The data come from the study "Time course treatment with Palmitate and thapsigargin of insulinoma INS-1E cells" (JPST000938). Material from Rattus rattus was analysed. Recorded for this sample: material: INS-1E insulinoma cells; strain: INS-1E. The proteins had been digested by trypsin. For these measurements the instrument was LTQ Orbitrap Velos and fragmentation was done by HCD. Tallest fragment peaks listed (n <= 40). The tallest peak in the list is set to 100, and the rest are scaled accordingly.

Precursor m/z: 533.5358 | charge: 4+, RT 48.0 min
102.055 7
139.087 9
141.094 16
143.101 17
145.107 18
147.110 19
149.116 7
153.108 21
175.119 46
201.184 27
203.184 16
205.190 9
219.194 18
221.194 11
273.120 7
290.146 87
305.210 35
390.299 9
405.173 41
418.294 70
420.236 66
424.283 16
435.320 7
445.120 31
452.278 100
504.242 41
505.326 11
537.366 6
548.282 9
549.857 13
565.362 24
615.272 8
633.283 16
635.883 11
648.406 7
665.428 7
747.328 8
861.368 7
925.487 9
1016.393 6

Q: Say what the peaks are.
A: 452.278: b1 | 290.146: y2 | 175.119: y1 | 504.242: y4 | 405.173: y3 | 305.210: intact tag | 565.362: b2 | 424.283: a1 | 633.283: y5 | 549.857: b4 2+ | 635.883: b6 2+ | 615.272: y5-H2O | 747.328: y6 | 102.055: E immonium | 273.120: y2-NH3 | 648.406: b3-H2O | 861.368: y7 | 1016.393: y9-NH3 | 537.366: a2

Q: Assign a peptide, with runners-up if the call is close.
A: [iTRAQ8plex]-FLTK[iTRAQ8plex]GDNNEVDDR (prob. 0.99)

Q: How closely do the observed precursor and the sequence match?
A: The calculated m/z equals 533.5364; accordingly, the error equals -1.2 ppm.

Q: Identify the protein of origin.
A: Signal peptidase complex catalytic subunit SEC11C (Sec11c, Q9WTR7, Rattus norvegicus), residues 123 to 135 (shared; other genes: 1).

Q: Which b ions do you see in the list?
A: b1, b2, b4 and b6.